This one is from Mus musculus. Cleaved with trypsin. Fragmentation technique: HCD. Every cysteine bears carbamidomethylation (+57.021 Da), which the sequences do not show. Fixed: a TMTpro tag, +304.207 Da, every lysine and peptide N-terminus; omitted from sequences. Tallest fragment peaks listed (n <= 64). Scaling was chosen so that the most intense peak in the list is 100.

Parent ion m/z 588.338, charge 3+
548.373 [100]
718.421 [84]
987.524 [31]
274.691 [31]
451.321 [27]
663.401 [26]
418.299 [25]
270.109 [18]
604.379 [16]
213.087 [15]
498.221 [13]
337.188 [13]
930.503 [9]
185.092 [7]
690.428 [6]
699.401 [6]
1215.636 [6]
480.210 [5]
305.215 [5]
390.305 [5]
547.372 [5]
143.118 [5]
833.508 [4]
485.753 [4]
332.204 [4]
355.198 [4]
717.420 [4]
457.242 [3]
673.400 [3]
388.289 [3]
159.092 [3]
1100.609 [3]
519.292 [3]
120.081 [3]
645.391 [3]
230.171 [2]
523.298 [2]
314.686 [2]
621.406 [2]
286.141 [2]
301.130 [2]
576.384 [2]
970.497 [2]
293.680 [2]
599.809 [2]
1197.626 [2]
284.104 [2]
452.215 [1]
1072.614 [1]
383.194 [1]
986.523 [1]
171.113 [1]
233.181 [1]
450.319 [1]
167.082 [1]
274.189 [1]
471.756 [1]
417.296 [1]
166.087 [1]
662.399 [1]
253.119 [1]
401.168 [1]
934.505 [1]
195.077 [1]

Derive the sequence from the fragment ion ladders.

With m/z 588.338 and charge 3+, the precursor has a neutral mass of 1761.992 Da.

From a start of water plus a proton (19.018), the y ions read from the C-terminal end:
y1 451.321: +432.303 = K(+304.21)
y2 548.373: +97.052 = P
y3 663.401: +115.028 = D
y5 833.508: +170.107 = a gap that could be A + V, or G + L/I
MH+ exceeds the last y ion by 929.49, corresponding to an unassigned stretch

b series, N-terminal residue first, counted from a proton (1.007):
b1 418.299: +417.292 = L/I with the terminal +304.21
b2 604.379: +186.080 = W
b3 718.421: +114.042 = N
b5 930.503: +212.082 = a gap that could be D + P
b6 987.524: +57.021 = G
b7 1100.609: +113.085 = L/I
b8 1215.636: +115.027 = D
Remaining mass between the last b ion and MH+ - H2O: 529.35 = a gap that could be K(+304.21) + P

Combined: LWN(212.082 Da)GLDPK. These steps give only the mass of each gap. L is written for L/I.

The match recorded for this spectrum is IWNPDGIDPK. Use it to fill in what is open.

- PD: calculated 212.080, observed 212.082
Calculated mass 1761.991 Da; observed 1761.992 Da.

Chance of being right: 99%
Peaks accounted for:
- y2, 548.373
- b3, 718.421
- b6, 987.524
- y2++, 274.691
- y1, 451.321
- y3, 663.401
- b1, 418.299
- PDG internal, 270.109
- b2, 604.379
- PD internal, 213.087
- PDGID internal, 498.221
- b5, 930.503
- PD-CO internal, 185.092
- a3, 690.428
- b8, 1215.636
- tag ion, 305.215
- a1, 390.305
- GI-CO internal, 143.118
- y5, 833.508
- y3++, 332.204
- immonium W, 159.092
- b7, 1100.609
- y3-H2O, 645.391
- y7++, 523.298
- DGI internal, 286.141
- WN internal, 301.130
- a2, 576.384
- b6-NH3, 970.497
- b8-H2O, 1197.626
- a7, 1072.614
- PDGI internal, 383.194
- GI internal, 171.113
- DGID internal, 401.168